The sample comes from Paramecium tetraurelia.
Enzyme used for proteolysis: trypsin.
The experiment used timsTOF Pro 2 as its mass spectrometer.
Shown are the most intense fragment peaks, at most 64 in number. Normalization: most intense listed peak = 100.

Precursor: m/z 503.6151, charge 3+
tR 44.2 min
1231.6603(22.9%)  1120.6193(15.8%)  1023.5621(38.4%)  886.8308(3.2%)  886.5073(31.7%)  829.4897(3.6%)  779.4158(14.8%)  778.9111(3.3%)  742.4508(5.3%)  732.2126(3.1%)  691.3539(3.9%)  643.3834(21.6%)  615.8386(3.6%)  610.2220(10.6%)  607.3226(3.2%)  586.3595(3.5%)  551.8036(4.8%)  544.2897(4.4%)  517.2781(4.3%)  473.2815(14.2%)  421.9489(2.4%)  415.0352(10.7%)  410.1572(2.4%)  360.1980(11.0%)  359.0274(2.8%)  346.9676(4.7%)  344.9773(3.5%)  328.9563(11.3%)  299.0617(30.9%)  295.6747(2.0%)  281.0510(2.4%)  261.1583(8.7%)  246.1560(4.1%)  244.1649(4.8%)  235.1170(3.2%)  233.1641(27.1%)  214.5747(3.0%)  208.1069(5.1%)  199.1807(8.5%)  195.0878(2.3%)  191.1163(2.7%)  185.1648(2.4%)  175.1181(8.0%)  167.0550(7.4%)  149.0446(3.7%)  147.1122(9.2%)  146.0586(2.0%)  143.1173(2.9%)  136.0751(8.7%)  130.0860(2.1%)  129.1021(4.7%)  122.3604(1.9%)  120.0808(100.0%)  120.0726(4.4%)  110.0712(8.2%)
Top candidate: FLQPHGSVGLLNAR - 0.99
Calculated monoisotopic mass: 1507.8259 Da | Backbone bonds with an ion: 12 of 13 | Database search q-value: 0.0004 | Protein: DoxX family protein (GSPATT00006301001, A0C4T5) | Residues: 24-37 | Measured neutral mass: 1507.823 Da
Fragment assignments:
1231.6603(22.9%) [y12-NH3]  1120.6193(15.8%) [y11]  1023.5621(38.4%) [y10]  886.8308(3.2%) [?]  886.5073(31.7%) [y9]  829.4897(3.6%) [y8]  779.4158(14.8%) [?]  778.9111(3.3%) [?]  742.4508(5.3%) [y7]  732.2126(3.1%) [?]  691.3539(3.9%) [?]  643.3834(21.6%) [y6]  615.8386(3.6%) [y12-H2O^2]  610.2220(10.6%) [?]  607.3226(3.2%) [?]  586.3595(3.5%) [y5]  551.8036(4.8%) [y11-H2O^2]  544.2897(4.4%) [?]  517.2781(4.3%) [?]  473.2815(14.2%) [y4]  421.9489(2.4%) [?]  415.0352(10.7%) [?]  410.1572(2.4%) [?]  360.1980(11.0%) [y3]  359.0274(2.8%) [?]  346.9676(4.7%) [?]  344.9773(3.5%) [?]  328.9563(11.3%) [?]  299.0617(30.9%) [?]  295.6747(2.0%) [?]  281.0510(2.4%) [?]  261.1583(8.7%) [b2]  246.1560(4.1%) [y2]  244.1649(4.8%) [?]  235.1170(3.2%) [int. PH]  233.1641(27.1%) [a2]  214.5747(3.0%) [?]  208.1069(5.1%) [?]  199.1807(8.5%) [?]  195.0878(2.3%) [int. HG]  191.1163(2.7%) [?]  185.1648(2.4%) [?]  175.1181(8.0%) [y1]  167.0550(7.4%) [?]  149.0446(3.7%) [?]  147.1122(9.2%) [?]  146.0586(2.0%) [?]  143.1173(2.9%) [?]  136.0751(8.7%) [?]  130.0860(2.1%) [?]  129.1021(4.7%) [?]  122.3604(1.9%) [?]  120.0808(100.0%) [immonium F]  120.0726(4.4%) [?]  110.0712(8.2%) [immonium H]